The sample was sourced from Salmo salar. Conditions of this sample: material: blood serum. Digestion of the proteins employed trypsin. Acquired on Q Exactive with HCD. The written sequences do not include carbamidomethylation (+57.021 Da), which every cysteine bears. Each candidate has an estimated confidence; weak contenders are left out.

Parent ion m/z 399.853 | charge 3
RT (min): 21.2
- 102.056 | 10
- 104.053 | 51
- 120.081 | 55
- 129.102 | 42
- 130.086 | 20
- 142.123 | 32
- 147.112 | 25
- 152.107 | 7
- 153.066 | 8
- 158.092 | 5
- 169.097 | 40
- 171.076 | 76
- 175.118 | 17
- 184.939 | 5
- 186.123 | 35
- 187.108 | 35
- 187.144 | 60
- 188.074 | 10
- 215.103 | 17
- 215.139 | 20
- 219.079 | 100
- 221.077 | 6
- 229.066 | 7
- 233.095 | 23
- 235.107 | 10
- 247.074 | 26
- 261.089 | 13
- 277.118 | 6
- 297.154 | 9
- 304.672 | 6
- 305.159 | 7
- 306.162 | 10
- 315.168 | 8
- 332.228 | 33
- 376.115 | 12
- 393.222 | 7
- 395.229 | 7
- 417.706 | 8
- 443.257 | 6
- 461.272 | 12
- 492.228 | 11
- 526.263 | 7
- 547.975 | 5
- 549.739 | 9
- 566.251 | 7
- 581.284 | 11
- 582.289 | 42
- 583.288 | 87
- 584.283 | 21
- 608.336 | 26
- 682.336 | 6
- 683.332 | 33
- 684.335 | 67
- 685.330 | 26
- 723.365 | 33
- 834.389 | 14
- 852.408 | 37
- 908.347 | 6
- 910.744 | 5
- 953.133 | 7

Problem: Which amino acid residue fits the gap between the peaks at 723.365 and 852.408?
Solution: The observed gap, 129.043, agrees with the residue mass of glutamate (E), 129.043.

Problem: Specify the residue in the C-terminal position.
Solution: Lysine [K].

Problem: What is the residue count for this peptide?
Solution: Residue count: 10.

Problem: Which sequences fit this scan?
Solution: VDMEDFEGKK, probability 99%

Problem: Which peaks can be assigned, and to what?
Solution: 102.06 (imm E); 104.05 (imm M); 120.08 (imm F); 129.10 (y1-H2O); 130.09 (y1-NH3); 147.11 (y1); 187.11 (a2); 215.10 (b2); 297.15 (int EGK-H2O); 304.67 (y5++); 315.17 (int EGK); 332.23 (y3); 376.12 (int DME); 417.71 (y7-H2O++); 443.26 (y4-H2O); 461.27 (y4); 492.23 (y8++); 549.74 (y9++); 608.34 (y5); 723.37 (y6); 834.39 (y7-H2O); 852.41 (y7)

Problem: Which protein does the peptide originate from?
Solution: Microfibril-associated glycoprotein 4 isoform X1 (LOC106591551, A0ABM3EE87), residues 116 to 125 (not unique: other genes encoding it, 1).